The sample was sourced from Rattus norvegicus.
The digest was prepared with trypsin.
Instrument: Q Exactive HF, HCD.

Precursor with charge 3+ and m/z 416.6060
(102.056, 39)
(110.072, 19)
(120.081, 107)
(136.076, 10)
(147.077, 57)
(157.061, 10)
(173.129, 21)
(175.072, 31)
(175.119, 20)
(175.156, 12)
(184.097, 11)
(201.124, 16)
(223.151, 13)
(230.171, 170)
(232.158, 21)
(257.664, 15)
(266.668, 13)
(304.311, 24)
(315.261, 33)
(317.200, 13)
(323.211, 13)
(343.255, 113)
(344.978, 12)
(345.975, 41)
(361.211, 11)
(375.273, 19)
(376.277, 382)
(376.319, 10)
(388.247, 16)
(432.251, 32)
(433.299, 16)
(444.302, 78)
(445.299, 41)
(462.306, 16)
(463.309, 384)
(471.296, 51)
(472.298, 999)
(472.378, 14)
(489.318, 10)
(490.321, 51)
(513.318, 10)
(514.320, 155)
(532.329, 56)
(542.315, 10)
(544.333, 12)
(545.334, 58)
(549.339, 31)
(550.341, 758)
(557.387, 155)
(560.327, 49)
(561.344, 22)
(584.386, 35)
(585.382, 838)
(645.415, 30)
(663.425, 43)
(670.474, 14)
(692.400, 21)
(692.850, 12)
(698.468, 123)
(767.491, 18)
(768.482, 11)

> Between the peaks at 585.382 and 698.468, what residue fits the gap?
Subtraction gives 113.086, which matches the residue mass of leucine or isoleucine (L/I) (113.084).

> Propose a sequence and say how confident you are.
[TMT6plex]-LEILSSK[TMT6plex] (0.98)

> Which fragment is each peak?
y_1 376.277, y_2 463.309, y_2++ 232.158, y_3 550.341, y_4 663.425, b_1 343.255, b_2 472.298, b_3 585.382, b_4 698.468, y_2-H2O 445.299, y_2-H2O++ 223.151, y_3-H2O 532.329, y_3-H2O++ 266.668, y_4-H2O 645.415, y_4-H2O++ 323.211, b_5-H2O 767.491, a_1 315.261, a_2 444.302, a_3 557.387, a_4 670.474, internal SS-CO 147.077, internal SS-H2O 157.061, internal LS-CO 173.129, internal SS 175.072, internal LS 201.124, imm E 102.056, whole tag 230.171

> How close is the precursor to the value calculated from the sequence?
Calculation gives m/z 416.6040, hence an error of +4.8 ppm.

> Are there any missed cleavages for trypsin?
No site was missed.